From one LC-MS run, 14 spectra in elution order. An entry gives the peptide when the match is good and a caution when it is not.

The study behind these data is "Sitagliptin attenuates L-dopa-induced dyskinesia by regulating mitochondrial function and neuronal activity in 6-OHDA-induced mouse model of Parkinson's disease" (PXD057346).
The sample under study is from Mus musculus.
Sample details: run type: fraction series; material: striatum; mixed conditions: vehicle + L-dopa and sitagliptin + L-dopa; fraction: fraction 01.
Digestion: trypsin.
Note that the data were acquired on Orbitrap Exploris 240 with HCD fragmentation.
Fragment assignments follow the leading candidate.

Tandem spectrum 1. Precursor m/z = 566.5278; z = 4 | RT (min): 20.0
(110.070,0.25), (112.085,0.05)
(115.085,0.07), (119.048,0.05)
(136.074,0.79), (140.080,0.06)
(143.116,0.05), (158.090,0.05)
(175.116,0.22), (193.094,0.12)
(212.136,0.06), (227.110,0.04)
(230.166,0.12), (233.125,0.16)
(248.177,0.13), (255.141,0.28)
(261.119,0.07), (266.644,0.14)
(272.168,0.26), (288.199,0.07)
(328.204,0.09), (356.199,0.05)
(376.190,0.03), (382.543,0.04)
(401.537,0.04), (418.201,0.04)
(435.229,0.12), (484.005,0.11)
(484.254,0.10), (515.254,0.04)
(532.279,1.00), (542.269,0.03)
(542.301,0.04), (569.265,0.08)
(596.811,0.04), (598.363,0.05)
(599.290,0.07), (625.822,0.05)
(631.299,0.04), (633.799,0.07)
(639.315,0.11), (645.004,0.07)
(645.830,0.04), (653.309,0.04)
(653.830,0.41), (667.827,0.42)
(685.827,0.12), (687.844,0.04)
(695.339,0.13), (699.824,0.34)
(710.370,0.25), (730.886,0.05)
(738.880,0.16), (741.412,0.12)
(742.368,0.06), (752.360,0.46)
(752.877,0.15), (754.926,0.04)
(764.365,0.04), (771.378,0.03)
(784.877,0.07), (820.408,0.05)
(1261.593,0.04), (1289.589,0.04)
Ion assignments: nothing assigned
Candidates: not identified

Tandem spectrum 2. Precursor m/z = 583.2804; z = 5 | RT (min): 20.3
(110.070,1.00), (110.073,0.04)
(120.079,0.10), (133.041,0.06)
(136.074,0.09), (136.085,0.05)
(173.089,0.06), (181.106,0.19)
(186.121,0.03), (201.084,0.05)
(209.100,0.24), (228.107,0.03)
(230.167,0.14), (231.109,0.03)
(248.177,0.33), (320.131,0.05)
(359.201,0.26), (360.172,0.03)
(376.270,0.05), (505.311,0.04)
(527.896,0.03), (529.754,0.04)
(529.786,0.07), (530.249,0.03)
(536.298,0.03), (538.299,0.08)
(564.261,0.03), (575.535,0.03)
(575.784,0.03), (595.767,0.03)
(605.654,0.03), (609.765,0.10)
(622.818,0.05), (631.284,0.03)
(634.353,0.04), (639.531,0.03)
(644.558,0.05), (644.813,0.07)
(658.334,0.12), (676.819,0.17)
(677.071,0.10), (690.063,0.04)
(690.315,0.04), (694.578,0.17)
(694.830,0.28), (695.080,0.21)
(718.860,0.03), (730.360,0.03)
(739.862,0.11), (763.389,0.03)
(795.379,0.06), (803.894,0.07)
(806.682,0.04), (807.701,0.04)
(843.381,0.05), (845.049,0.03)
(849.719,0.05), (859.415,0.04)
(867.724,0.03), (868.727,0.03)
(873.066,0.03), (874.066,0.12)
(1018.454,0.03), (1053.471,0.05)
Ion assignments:
y(1) +K(tmt)	376.27
y(2) +E	505.31
y(3) +E	634.35
y(4) +E	763.39
y(6)^2 +RR	538.30
y(6)^3	359.20
b(7)^2	529.75
b(8)^2 +C(cam)	609.77
y(6)-NH3^2	529.79
y(8)-NH3^2	622.82
y(9)-NH3^2	658.33
y(10)-NH3^2	739.86
y(11)-NH3^2	803.89
imm H	110.07
imm F	120.08
imm C(cam)	133.04
imm Y	136.07
whole tag	230.17
Candidates:
1) (tmt)-HAEFESQC(cam)AQYAADRREEEK(tmt) 65%
2) something else 35%

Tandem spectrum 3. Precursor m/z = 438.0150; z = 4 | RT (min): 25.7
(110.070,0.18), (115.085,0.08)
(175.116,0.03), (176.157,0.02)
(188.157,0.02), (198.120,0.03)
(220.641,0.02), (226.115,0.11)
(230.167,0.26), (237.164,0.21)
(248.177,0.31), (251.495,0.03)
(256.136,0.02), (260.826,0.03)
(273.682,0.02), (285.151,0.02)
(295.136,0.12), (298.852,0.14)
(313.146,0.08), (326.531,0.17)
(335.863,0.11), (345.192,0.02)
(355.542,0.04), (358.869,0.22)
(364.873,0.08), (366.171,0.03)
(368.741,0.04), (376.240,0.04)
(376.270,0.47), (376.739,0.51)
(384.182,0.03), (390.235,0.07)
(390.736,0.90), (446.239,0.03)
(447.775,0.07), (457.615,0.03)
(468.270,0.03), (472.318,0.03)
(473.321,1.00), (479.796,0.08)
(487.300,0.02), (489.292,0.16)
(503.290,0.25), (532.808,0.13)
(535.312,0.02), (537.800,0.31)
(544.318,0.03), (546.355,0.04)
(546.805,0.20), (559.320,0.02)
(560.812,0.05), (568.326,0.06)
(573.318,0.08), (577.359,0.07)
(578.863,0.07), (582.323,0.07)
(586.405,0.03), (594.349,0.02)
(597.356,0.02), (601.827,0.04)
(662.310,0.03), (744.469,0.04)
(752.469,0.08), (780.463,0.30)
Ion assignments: nothing assigned
Candidates: no reliable match

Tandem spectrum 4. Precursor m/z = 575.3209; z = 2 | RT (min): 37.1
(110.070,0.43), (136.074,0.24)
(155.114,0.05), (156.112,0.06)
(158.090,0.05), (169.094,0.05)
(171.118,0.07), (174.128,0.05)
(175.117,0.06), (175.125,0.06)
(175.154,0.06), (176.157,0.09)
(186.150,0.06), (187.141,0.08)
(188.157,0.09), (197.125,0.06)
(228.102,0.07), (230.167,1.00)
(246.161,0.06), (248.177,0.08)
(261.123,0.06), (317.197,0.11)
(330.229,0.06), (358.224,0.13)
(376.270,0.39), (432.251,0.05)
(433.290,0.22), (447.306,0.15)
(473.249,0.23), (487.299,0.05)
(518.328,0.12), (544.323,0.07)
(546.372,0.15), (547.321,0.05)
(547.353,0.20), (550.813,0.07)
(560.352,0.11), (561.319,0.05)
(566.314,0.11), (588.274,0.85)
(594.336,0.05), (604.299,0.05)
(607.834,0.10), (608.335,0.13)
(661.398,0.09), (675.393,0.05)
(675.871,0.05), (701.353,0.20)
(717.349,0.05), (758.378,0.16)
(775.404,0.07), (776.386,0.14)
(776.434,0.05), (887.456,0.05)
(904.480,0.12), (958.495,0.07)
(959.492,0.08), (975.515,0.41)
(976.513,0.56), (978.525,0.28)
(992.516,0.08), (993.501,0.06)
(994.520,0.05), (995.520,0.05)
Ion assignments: nothing assigned
Candidates: not identified

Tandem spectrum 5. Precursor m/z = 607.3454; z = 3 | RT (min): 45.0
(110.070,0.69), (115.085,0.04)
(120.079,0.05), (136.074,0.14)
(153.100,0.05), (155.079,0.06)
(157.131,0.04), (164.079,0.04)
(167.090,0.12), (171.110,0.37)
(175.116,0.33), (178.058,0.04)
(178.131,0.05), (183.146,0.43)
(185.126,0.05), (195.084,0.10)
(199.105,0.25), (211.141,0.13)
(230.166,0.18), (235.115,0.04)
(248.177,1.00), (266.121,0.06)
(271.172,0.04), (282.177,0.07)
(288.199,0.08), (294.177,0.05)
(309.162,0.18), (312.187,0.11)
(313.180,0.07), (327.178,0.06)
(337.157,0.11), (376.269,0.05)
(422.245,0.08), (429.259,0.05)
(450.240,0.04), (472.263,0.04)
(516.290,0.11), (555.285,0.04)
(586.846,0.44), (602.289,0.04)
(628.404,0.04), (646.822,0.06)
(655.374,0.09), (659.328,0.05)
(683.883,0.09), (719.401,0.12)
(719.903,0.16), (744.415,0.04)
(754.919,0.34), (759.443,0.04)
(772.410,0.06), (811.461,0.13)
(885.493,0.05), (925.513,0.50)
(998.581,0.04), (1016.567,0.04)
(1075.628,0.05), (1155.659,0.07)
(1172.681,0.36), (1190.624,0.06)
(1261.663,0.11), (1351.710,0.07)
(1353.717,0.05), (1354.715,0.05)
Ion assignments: nothing assigned
Candidates: none found

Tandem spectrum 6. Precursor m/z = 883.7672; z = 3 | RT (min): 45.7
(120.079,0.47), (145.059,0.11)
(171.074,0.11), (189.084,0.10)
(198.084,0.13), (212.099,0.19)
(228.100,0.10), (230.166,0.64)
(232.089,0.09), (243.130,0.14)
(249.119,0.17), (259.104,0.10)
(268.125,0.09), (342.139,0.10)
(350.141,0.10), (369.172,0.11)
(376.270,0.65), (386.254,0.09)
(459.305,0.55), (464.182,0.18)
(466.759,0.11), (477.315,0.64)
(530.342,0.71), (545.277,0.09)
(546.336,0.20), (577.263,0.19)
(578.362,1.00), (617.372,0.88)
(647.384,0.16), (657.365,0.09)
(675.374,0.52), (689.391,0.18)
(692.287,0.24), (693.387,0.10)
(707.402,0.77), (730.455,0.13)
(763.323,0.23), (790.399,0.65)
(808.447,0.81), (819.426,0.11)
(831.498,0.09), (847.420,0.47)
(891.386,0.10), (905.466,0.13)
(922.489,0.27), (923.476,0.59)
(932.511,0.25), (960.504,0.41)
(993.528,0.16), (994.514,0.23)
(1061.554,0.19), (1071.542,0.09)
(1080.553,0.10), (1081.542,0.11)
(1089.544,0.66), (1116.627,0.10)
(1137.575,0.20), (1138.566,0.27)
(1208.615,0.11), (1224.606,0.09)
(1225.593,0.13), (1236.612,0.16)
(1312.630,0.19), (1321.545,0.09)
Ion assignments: nothing assigned
Candidates: none found

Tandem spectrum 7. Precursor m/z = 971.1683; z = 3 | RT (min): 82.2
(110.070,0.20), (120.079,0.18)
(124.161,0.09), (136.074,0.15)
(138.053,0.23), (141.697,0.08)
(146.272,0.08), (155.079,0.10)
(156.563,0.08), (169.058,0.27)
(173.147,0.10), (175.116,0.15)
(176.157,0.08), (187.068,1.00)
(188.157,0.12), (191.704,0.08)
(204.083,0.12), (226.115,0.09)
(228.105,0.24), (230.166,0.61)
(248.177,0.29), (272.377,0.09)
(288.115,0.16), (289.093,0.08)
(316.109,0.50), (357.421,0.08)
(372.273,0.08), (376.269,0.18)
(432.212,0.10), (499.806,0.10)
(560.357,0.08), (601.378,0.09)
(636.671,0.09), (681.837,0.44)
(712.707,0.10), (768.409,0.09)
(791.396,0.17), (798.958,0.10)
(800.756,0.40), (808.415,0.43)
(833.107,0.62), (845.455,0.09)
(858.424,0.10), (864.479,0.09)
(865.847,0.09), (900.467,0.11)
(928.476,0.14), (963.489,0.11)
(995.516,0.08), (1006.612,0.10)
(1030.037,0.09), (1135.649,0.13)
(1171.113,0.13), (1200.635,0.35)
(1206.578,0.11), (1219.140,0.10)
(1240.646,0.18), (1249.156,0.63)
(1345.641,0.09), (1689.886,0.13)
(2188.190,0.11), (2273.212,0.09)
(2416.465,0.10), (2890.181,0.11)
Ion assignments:
y(1) +R	175.12
y(7)	808.42
y(11)^2	681.84
y(18)^2	1200.64
y(19)^2 +P	1249.16
b(2) +(ac)-SG	187.07
b(3) +E	316.11
y(7)-NH3	791.40
y(11)-NH3	1345.64
y(15)-NH3^2	1030.04
y(19)-NH3^2	1240.65
b(2)-H2O	169.06
a(3)	288.12
imm F	120.08
whole tag	230.17
Candidates:
1) (ac)-SGEVPPNINIK(tmt)EPRWDQSTFIGR 90%
Formula: C127[13C]4H204N35[15N]O39
Calculated monoisotopic mass: 2910.5191 Da
Precursor mass error: -12.4 ppm
Cleavages seen: 7 of 22
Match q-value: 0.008
Residues whose order the peaks leave open: S1-G2, P6-E12, P13-D16, Q17-G22

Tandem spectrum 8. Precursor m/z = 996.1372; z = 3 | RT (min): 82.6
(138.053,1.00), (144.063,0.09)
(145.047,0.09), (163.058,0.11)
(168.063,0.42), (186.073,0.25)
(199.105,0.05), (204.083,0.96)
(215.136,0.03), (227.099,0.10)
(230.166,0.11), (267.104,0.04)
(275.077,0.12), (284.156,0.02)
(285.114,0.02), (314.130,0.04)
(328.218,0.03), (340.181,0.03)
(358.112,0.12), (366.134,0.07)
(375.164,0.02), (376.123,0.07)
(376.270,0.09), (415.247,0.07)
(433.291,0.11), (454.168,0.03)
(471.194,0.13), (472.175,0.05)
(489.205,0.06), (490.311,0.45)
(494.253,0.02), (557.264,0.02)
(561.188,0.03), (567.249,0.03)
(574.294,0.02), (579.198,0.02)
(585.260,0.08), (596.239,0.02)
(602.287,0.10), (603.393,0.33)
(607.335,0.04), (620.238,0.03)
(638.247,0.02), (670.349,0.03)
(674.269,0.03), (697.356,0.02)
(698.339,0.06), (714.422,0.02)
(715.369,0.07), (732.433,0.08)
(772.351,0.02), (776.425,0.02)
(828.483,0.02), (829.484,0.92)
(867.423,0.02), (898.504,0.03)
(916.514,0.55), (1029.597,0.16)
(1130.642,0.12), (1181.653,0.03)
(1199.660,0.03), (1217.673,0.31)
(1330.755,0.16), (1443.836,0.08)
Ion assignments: nothing assigned
Candidates: no reliable match

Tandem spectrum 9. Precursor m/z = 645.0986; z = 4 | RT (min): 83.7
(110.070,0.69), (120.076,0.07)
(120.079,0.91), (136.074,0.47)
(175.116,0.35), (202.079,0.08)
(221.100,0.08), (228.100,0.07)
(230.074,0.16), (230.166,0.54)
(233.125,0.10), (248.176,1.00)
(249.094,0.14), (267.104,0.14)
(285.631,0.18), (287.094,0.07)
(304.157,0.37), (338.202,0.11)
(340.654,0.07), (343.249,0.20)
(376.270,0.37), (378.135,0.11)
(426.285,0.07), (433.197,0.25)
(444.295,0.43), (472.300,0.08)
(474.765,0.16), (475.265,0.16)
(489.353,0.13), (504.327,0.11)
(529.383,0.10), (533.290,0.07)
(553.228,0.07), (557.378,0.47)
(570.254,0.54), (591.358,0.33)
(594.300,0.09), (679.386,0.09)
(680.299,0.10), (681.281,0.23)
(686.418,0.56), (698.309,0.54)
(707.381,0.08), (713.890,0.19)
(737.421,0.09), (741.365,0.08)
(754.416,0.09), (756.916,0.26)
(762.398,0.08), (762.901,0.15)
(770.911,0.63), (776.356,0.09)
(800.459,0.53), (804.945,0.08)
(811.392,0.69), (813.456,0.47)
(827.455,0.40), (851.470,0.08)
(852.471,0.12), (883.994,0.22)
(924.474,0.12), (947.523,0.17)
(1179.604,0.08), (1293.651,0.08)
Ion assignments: nothing assigned
Candidates: unidentified

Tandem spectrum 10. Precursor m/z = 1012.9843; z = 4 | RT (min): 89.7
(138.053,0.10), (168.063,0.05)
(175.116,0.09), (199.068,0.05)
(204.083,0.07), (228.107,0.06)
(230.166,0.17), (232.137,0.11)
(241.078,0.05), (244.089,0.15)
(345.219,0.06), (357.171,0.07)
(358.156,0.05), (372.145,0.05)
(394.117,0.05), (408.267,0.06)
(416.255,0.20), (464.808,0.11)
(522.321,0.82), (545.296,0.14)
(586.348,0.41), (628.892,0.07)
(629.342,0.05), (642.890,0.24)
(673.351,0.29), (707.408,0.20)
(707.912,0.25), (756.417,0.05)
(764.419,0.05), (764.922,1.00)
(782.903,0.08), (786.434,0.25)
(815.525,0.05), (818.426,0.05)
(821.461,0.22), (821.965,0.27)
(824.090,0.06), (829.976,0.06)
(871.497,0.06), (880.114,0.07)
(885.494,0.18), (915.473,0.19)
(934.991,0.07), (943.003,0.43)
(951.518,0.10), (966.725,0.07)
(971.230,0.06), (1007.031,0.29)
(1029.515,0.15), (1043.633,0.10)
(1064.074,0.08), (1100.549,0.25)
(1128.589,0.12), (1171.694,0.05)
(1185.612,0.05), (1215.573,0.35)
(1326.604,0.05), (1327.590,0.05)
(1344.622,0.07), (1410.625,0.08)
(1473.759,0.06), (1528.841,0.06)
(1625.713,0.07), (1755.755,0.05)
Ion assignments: nothing assigned
Candidates: no confident match

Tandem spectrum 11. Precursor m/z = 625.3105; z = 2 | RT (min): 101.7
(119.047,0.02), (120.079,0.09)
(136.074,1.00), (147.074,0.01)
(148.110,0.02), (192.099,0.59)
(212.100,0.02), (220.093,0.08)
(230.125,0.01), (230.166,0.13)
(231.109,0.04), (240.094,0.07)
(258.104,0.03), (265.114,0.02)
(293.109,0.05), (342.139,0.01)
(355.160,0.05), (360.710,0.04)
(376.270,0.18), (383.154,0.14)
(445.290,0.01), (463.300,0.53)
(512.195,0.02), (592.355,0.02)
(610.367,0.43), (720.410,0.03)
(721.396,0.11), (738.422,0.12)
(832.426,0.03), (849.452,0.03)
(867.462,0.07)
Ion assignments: nothing assigned
Candidates: unidentified

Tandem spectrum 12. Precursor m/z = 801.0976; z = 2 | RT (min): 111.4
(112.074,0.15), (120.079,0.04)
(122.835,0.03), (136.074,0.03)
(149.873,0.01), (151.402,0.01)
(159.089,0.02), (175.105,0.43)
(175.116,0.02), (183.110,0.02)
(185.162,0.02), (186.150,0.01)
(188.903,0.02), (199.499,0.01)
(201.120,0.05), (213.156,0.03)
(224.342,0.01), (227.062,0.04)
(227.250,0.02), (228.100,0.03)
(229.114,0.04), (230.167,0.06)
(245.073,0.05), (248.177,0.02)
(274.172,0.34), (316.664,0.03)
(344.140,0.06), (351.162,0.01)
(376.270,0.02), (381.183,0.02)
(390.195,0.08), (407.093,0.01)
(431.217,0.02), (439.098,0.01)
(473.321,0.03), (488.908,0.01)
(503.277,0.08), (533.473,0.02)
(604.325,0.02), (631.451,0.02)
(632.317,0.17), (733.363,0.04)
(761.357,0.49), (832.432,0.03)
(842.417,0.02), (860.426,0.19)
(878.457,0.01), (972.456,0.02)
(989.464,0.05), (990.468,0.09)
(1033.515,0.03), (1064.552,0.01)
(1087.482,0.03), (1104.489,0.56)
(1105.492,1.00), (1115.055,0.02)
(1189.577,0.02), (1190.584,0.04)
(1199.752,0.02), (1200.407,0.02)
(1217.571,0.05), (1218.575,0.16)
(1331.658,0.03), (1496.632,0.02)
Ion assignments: nothing assigned
Candidates: unknown

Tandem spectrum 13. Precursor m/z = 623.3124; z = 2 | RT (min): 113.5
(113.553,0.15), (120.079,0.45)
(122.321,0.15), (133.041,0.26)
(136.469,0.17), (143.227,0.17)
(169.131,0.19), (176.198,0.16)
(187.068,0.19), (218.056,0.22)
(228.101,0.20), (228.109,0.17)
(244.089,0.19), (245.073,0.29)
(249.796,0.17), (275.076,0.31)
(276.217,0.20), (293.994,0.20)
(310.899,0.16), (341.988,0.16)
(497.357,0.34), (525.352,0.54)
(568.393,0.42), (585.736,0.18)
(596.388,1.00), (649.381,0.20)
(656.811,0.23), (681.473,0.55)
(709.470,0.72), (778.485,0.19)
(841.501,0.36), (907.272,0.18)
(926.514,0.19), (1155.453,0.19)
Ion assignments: nothing assigned
Candidates: no reliable match

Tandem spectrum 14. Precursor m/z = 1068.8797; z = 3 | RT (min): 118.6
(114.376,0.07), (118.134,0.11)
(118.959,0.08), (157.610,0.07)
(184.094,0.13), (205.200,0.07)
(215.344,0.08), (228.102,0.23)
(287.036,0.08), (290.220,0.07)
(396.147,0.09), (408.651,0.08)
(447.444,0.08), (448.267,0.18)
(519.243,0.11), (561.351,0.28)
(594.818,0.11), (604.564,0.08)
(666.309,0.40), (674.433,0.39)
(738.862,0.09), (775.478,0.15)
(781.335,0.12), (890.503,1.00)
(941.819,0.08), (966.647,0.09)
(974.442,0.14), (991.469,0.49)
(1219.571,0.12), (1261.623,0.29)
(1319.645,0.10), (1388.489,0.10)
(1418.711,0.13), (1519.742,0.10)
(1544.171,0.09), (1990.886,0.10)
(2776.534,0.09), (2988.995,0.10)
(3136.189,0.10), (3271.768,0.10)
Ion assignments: nothing assigned
Candidates: none found